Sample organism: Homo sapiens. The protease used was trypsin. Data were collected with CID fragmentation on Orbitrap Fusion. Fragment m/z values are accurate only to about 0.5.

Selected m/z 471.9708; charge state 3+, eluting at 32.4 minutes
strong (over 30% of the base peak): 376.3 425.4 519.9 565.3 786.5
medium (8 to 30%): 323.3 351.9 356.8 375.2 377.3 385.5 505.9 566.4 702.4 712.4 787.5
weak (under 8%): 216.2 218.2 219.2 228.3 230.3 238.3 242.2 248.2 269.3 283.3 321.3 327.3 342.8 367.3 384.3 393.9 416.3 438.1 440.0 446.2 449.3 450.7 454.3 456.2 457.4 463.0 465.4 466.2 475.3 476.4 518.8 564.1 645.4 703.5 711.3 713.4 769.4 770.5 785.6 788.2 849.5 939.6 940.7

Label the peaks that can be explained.
y1: 376.3
y2: 475.3
y3: 645.4
y3++: 323.3
y4: 702.4
y4++: 351.9
y5: 849.5
y5++: 425.4
b2: 466.2
b3: 565.3
b3++: 283.3
b4: 712.4
b4++: 356.8
b5: 769.4
b5++: 385.5
b6: 939.6
b7++: 519.9
y1 13C: 377.3
b3 13C: 566.4
y4 13C: 703.5
b4 13C: 713.4
b5 13C: 770.5
b6 13C: 940.7

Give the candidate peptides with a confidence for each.
- [TMT6plex]-HVVFGK[Acetyl]VK[TMT6plex] (0.99)

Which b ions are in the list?
b2, b3, b4, b5, b6 and b7.